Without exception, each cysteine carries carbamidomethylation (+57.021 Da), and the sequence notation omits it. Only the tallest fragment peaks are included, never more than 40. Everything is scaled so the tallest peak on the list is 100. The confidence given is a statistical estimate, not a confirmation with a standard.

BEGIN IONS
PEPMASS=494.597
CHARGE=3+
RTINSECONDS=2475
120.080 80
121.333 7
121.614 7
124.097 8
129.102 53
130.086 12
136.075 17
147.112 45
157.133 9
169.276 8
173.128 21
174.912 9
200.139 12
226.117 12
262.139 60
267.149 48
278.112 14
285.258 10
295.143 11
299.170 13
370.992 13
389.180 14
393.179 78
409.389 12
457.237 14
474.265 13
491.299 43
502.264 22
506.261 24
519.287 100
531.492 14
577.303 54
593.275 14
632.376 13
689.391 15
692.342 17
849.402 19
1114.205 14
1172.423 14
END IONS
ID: KYNILGTNAIMDK at M+1 [90%]
Elemental formula: C65H109N17O20S; Intensity explained: 62%; Cleavages seen: 8 of 12; From protein: Heterogeneous nuclear ribonucleoprotein U-like protein 1 (HNRNPUL1, Q9BUJ2); Residues: 449-461; Taxon: Homo sapiens; Measured neutral mass: 1480.769 Da (M+1 peak)
Fragment matches: y1-H2O = 129.102 | y1-NH3 = 130.086 | Y immonium = 136.075 | y1 = 147.112 | y2 = 262.139 | YN internal = 278.112 | NAI internal = 299.170 | b3-NH3 = 389.180 | y3 = 393.179 | a4 = 491.299 | b4-NH3 = 502.264 | y4 = 506.261 | b4 = 519.287 | y5 = 577.303 | b5 = 632.376 | b6 = 689.391 | y8 = 849.402

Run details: Organism of origin: Homo sapiens. The protein sample was treated with trypsin for digestion. The data were collected using HCD fragmentation.